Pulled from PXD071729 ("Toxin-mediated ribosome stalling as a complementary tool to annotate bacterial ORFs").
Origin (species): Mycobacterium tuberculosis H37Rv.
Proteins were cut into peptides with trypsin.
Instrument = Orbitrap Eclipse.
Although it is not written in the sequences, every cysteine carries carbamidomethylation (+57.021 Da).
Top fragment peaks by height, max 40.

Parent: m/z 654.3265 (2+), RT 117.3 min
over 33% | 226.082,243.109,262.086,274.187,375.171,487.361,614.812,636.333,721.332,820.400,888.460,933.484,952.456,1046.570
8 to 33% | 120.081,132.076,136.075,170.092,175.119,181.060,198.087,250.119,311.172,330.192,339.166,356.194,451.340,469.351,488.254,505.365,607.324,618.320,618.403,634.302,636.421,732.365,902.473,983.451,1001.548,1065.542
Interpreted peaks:
ion	m/z
y1+	175.119
y5+	634.302
y6+	721.332
y7+	820.400
y8+	933.484
y9+	1046.570
b2+	262.086
b3+	375.171
b4+	488.254
b2-CH4SO+	198.087
b3-CH4SO+	311.172
Best match: NM(ox)LLVSECVAR
Confidence in the match: confident
Calculated monoisotopic mass: 1306.6373 Da; Share of listed intensity explained: 39%; Backbone bonds with an ion: 6 of 10; Protein match: Probable succinate dehydrogenase [iron-sulfur subunit] (Succinic dehydrogenase) (Rv0248c, O53670); Organism: Mycobacterium tuberculosis; Order taken from the database: N1-M2, E7-A10